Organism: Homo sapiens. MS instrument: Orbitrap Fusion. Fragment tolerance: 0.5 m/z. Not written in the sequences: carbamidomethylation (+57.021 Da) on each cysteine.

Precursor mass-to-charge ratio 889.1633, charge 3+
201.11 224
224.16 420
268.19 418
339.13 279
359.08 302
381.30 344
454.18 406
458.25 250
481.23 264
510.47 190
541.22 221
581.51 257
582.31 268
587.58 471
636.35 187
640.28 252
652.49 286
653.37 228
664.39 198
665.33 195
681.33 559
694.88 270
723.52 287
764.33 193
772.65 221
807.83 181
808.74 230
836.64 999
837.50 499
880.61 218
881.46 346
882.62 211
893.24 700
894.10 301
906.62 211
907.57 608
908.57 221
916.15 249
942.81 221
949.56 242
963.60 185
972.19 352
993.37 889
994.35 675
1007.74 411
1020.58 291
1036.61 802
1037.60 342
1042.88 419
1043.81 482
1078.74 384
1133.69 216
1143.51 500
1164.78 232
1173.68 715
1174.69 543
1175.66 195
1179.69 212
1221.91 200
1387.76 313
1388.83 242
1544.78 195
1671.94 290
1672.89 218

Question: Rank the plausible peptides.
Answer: SK[Label:13C(6)15N(2)]DDQVTVIGAGVTLHEALAAAELLK[Label:13C(6)15N(2)]
Assignment confidence: near certain, 99%

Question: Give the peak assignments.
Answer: b2 = 224.16; y2 = 268.19; b3 = 339.13; y3 = 381.30; b4 = 454.18; y4 = 510.47; b5 = 582.31; b13^2 = 640.28; y6 = 652.49; b6-17 = 664.39; b6 = 681.33; y13^2 = 694.88; y7 = 723.52; b7-18 = 764.33; y15^2 = 772.65; y16^2 = 807.83; y17^2 or y8 = 836.64; b8 = 881.46; b8 M+1 = 882.62; y18^2 = 893.24; b18-18^2 = 906.62; y9 = 907.57; y9 M+1 = 908.57; y19^2 = 942.81; b19^2 = 972.19; y20^2 = 993.37; b20^2 = 1007.74; y10 = 1036.61; y10 M+1 = 1037.60; y21^2 or b21^2 = 1042.88; b22^2 = 1078.74; b23^2 = 1143.51; y11 = 1173.68; y11 M+1 = 1174.69; b12 = 1179.69; y24^2 = 1221.91; y13 = 1387.76; y13 M+1 = 1388.83; y17 = 1671.94; y17 M+1 = 1672.89

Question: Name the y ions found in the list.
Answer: y2, y3, y4, y6, y7, y9, y10, y11, y13, y15, y16, y17, y18, y19, y20 and y24.

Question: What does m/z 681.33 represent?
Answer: The peak at m/z 681.33 is the ion b6, which here means the first 6 residues (SKDDQV), charge 1+.